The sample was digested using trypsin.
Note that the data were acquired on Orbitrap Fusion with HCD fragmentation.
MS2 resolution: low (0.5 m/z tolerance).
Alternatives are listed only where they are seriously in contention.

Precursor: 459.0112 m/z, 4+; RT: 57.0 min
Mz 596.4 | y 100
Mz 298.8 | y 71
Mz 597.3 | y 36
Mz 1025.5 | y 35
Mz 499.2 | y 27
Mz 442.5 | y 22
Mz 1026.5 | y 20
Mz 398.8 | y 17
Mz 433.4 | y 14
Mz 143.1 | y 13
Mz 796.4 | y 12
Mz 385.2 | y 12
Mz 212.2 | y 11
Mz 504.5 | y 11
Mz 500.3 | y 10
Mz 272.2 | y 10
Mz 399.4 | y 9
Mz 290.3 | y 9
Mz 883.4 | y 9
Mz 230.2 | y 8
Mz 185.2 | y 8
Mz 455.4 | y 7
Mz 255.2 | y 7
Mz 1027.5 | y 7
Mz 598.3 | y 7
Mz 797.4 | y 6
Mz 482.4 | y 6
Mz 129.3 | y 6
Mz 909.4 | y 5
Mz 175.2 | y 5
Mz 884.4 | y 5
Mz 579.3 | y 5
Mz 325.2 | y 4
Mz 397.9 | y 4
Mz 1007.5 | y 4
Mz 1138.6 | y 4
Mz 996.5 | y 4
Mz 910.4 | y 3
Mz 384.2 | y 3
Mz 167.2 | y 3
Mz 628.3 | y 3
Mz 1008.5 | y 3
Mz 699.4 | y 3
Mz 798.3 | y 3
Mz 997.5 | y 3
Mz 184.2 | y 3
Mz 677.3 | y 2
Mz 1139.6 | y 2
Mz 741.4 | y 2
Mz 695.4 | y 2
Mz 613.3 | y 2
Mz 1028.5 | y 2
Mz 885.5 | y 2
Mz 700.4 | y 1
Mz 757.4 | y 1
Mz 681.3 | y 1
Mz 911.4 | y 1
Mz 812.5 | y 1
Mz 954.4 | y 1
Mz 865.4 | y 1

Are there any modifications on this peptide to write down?
No, there is none to report.

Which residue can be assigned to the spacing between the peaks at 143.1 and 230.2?
Taking the difference yields 87.1, in agreement with serine (S), residue mass 87.0.

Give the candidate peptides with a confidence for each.
AASPAKPSSLDLVPNLPR 99%

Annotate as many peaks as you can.
y5+ at 596.4 | y5++ at 298.8 | y5+ isotope at 597.3 | b11+ at 1025.5 | y4+ at 499.2 | b11+ isotope at 1026.5 | b2+ at 143.1 | y3+ at 385.2 | b11-H2O++ at 504.5 | y4+ isotope at 500.3 | y2+ at 272.2 | b9++ at 399.4 | b3+ at 230.2 | y2-NH3+ at 255.2 | y1+ at 175.2 | y5-NH3+ at 579.3 | b11-H2O+ at 1007.5 | b12+ at 1138.6 | y6-H2O+ at 677.3 | b12+ isotope at 1139.6 | y6+ at 695.4

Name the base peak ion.
Identity of m/z 596.4: y5+ - the last 5 residues (PNLPR), charge 1+.

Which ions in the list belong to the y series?
y1, y2, y3, y4, y5 and y6.

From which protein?
Synaptopodin (Synpo, Q8CC35), residues 831 to 848.

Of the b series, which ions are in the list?
b2, b3, b9, b11 and b12.